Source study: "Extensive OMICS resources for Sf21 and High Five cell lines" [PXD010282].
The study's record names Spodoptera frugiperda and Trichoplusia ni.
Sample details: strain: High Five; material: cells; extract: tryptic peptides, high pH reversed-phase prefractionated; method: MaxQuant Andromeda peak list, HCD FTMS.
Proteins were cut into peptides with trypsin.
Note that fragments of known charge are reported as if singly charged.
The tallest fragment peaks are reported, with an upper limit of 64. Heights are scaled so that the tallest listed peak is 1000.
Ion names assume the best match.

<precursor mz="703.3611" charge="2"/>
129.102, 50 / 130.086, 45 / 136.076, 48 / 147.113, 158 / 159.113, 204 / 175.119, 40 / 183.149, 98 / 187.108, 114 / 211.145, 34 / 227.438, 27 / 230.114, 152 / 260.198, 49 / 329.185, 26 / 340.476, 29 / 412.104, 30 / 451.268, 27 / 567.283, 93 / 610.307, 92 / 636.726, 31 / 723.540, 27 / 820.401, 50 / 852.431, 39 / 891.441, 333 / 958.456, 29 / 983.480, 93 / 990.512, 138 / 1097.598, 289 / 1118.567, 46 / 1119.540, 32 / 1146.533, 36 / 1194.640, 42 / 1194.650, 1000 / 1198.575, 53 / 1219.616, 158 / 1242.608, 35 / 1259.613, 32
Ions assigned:
- 147.113: y1
- 260.198: y2
- 820.401: y6
- 891.441: y7
- 990.512: y8
- 1118.567: y9
- 1219.616: y10
- 610.307: y10(2+)
- 187.108: b2
- 852.431: b8
- 983.480: b9
- 1146.533: b10
- 1259.613: b11
- 129.102: y1-18
- 130.086: y1-17
- 159.113: a2
- 230.114: internal-TQ
- 329.185: internal-VTQ
- 136.076: Imm-Y
Proposed sequence: SVTQVAHEMYLK (prob. 0.99)
Modifications: none
Molecular formula: C62H100N16O19S
Precursor error: +0.4 ppm
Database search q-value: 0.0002
Protein: unspecific monooxygenase (LOC113500158, A0A7E5W7Q5)
Location: 51-62